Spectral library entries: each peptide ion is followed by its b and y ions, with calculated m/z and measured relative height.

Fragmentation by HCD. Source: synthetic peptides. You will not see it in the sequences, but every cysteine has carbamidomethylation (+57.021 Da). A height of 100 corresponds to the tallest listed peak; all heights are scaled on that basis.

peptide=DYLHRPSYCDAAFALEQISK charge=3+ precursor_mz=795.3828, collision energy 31
(147.1128;12) y1;
(234.1448;37) y2;
(279.0975;41) b2;
(347.2289;18) y3;
(392.1816;2) b3;
(435.2169;6) b7++;
(468.2635;7) y8++;
(475.2875;20) y4;
(516.7485;6) b8++;
(529.2405;11) b4;
(596.7639;23) b9++;
(604.3301;29) y5;
(654.2773;100) b10++;
(685.3416;33) b5;
(689.7959;88) b11++;
(717.4141;41) y6;
(725.3145;86) b12++;
(788.4512;60) y7;
(798.8486;29) b13++;
(834.3672;41) b14++;
(850.4034;9) y15++;
(869.4265;5) b7;
(890.9092;11) b15++;
(928.4540;17) y16++;
(935.5197;61) y8;
(955.4305;13) b16++;
(996.9835;37) y17++;
(1006.5568;35) y9;
(1019.4598;9) b17++;
(1032.4897;9) b8;
(1053.5255;14) y18++;
(1077.5939;14) y10;
(1192.6208;10) y11;
(1307.5474;8) b10;
(1352.6515;2) y12;
(1378.5845;4) b11;
(1449.6216;9) b12

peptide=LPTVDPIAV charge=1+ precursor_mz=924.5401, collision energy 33
(118.0863;1) y1;
(189.1234;4) y2;
(211.1441;63) b2;
(302.2074;4) y3;
(312.1918;32) b3;
(399.2602;44) y4;
(411.2602;12) b4;
(514.2871;8) y5;
(526.2871;100) b5;
(613.3555;1) y6;
(623.3399;17) b6;
(736.4240;13) b7;
(807.4611;7) b8;
(811.4560;6) y8

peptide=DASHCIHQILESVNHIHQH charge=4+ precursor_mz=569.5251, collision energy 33
(156.0768;100) y1;
(187.0713;14) b2;
(267.6428;2) y4++;
(274.1034;2) b3;
(284.1353;10) y2;
(336.1722;7) y5++;
(393.1937;5) y6++;
(405.2073;1) y10+++;
(411.1716;17) b7++;
(421.1942;21) y3;
(442.7279;2) y7++;
(475.2009;41) b8++;
(486.2439;8) y8++;
(531.2745;5) y13+++;
(531.7429;17) b9++;
(534.2783;13) y4;
(550.7653;9) y9++;
(571.1929;5) b5;
(581.2740;6) b15+++;
(588.2849;8) b10++;
(607.3073;15) y10++;
(622.3127;5) y15+++;
(652.8062;8) b11++;
(663.8493;6) y11++;
(664.6550;3) b17+++;
(667.9990;5) y16+++;
(671.3372;7) y5;
(684.2770;7) b6;
(696.3223;5) b12++;
(697.0096;5) y17+++;
(707.3412;3) b18+++;
(727.8786;3) y12++;
(785.3801;6) y6;
(796.4080;2) y13++;
(802.8779;5) b14++;
(821.3359;7) b7;
(871.4073;2) b15++;
(949.3945;2) b8;
(971.4806;2) y8;
(1062.4785;1) b9;
(1100.5232;1) y9

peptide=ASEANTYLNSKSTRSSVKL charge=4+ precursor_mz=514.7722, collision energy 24
(132.1019;36) y1;
(159.0764;41) b2;
(260.1969;22) y2;
(288.1190;16) b3;
(359.1561;6) b4;
(402.8982;6) y11+++;
(439.2587;2) y8++;
(440.5929;8) y12+++;
(494.9473;26) y13+++;
(528.6299;22) y14+++;
(546.8222;7) y10++;
(566.6442;50) y15+++;
(590.3232;100) y16+++;
(603.8437;14) y11++;
(633.3375;74) y17+++;
(660.3857;22) y12++;
(662.3481;47) y18+++;
(741.9174;19) y13++;
(792.4412;14) y14++;
(849.4626;14) y15++;
(884.9813;11) y16++

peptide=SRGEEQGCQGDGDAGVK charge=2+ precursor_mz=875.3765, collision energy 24
(147.1128;20) y1;
(246.1812;5) y2;
(303.2027;16) y3;
(374.2398;100) y4;
(546.2882;56) y6;
(559.2471;18) b5;
(688.7602;7) b13++;
(718.3366;6) y8;
(752.7895;22) b15++;
(802.3237;24) b16++;
(846.3952;4) y9;
(904.3577;4) b8;
(1032.4164;12) b9;
(1204.4647;62) b11;
(1376.5132;76) b13;
(1447.5503;15) b14;
(1504.5718;5) b15;
(1506.6125;5) y15;
(1603.6401;17) b16

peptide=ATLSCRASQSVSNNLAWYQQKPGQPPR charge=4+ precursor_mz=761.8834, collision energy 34
(173.0921;17) b2;
(175.1190;13) y1;
(272.1717;5) y2;
(286.1761;1) b3;
(326.1823;3) y6++;
(369.2245;44) y3;
(373.2082;3) b4;
(390.2298;2) y7++;
(462.2422;1) y11+++;
(488.2375;1) b9++;
(497.2831;2) y4;
(518.2883;3) y9++;
(531.7535;6) b10++;
(554.3045;5) y5;
(599.8200;15) y10++;
(651.3573;100) y6;
(689.3399;5) b6;
(692.8597;17) y11++;
(728.3782;31) y12++;
(733.3749;2) y19+++;
(738.8466;2) b14++;
(760.3770;6) b7;
(762.3856;80) y20+++;
(779.4523;20) y7;
(784.9202;9) y13++;
(795.3887;3) b15++;
(841.9417;4) y14++;
(847.4091;7) b8;
(891.4418;4) y23+++;
(898.9632;5) y15++;
(907.5108;17) y8;
(920.4525;5) y24+++;
(942.4792;15) y16++;
(958.1472;4) y25+++;
(975.4677;7) b9;
(1035.5695;19) y9;
(1062.4996;10) b10;
(1161.5681;6) b11;
(1198.6327;18) y10;
(1384.7120;11) y11;
(1455.7491;7) y12

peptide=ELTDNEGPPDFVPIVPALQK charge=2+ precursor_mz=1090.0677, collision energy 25
(388.2554;8) y3;
(556.3453;100) y5;
(556.3474;100) y10++;
(655.4138;17) y6;
(702.2941;9) b6;
(710.9136;28) y13++;
(739.4243;5) y14++;
(759.3156;6) b7;
(860.9670;5) y16++;
(865.5505;92) y8;
(964.6190;9) y9;
(1111.6874;6) y10;
(1215.5165;8) b11;
(1314.5848;40) b12;
(1323.7671;9) y12;
(1420.8198;53) y13;
(1477.8413;38) y14;
(1623.7900;16) b15

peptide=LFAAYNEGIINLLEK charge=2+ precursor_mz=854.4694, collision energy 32
(147.1128;9) y1;
(261.1598;100) b2;
(276.1554;17) y2;
(332.1969;87) b3;
(389.2395;19) y3;
(403.2340;15) b4;
(502.3235;17) y4;
(566.2973;3) b5;
(616.3665;41) y5;
(680.3402;2) b6;
(729.4505;43) y6;
(809.3828;2) b7;
(842.5346;11) y7;
(899.5560;61) y8;
(1028.5986;31) y9;
(1142.6416;60) y10;
(1305.7048;44) y11;
(1376.7421;26) y12;
(1447.7792;28) y13